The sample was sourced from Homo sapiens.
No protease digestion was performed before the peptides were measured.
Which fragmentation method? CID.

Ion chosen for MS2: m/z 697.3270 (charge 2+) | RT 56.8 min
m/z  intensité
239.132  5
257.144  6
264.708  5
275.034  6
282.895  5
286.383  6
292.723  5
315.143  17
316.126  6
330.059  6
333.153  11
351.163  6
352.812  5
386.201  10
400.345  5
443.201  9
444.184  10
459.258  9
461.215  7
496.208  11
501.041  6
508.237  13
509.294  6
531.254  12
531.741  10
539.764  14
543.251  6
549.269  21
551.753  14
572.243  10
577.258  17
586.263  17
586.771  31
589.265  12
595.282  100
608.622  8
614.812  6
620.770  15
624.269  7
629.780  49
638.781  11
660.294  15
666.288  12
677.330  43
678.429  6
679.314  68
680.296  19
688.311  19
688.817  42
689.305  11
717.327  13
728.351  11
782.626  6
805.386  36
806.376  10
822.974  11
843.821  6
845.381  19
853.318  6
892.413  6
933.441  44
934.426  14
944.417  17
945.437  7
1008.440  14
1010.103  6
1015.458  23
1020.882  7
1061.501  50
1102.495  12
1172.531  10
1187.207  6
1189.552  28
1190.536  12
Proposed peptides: {"KEQYQQQQQW": "99%"}
Mods: none; Monoisotopic mass: 1392.6422 Da; Mass error: -2.0 ppm; Intensity explained: 52%; Bonds covered: 7 of 9; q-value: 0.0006; Protein match: Heterogeneous nuclear ribonucleoprotein D0 (HNRNPD, Q14103); Protein positions: 260-269; Taxon: Homo sapiens
Peak labels:
m/z 333.153: y2+ +QW
m/z 461.215: y3+ +Q
m/z 589.265: y4+ +Q
m/z 717.327: y5+ +Q
m/z 845.381: y6+ +Q
m/z 1008.440: y7+ +Y
m/z 386.201: b3+ +KEQ
m/z 549.269: b4+ +Y
m/z 677.330: b5+ +Q
m/z 805.386: b6+ +Q
m/z 933.441: b7+ +Q
m/z 1061.501: b8+ +Q
m/z 531.254: b8++
m/z 1189.552: b9+ +Q
m/z 595.282: b9++
m/z 315.143: y2-H2O+
m/z 316.126: y2-NH3+
m/z 443.201: y3-H2O+
m/z 444.184: y3-NH3+
m/z 572.243: y4-NH3+
m/z 660.294: b5-NH3+
m/z 1172.531: b9-NH3+
m/z 586.771: b9-NH3++
m/z 688.311: precursor-H2O++
m/z 688.817: precursor-NH3++